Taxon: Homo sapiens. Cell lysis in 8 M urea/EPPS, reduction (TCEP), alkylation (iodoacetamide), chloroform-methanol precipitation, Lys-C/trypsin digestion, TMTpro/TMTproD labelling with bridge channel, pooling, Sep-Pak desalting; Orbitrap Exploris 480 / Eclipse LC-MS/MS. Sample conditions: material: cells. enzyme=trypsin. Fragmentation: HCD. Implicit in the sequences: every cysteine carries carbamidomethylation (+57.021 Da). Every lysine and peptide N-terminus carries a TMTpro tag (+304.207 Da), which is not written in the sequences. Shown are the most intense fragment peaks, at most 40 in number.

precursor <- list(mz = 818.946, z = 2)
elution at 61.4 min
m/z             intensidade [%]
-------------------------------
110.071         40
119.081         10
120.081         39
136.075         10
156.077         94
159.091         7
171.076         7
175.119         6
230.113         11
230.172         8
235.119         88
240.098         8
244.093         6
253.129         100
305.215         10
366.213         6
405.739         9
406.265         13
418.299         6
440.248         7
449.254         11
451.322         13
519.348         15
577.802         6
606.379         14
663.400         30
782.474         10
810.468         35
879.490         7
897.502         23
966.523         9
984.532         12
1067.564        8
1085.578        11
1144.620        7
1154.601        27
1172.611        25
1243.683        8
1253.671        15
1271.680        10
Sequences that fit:
  TLSGFSSTSVLPH 0.99
Formula: C67[13C]7H118N16[15N]2O23 | Matched intensity: 84% | Bond coverage: 12 of 12 | Protein: U4/U6 small nuclear ribonucleoprotein Prp31 (PRPF31, Q8WWY3) | Protein positions: 258-270 | Taxon: Homo sapiens | Measured neutral mass: 1635.877 Da | Termini: one end was not made by the enzyme
Assignments: 156.077 y1; 253.129 y2; 366.213 y3; 406.265 b1; 519.348 b2; 606.379 b3; 663.400 b4; 810.468 b5; 897.502 b6; 984.532 b7; 1085.578 b8; 1172.611 b9; 1271.680 b10; 235.119 y2-18; 879.490 b6-18; 966.523 b7-18; 1067.564 b8-18; 1154.601 b9-18; 1253.671 b10-18; 782.474 a5; 1144.620 a9; 1243.683 a10; 110.071 imm(H); 120.081 imm(F); 305.215 whole tag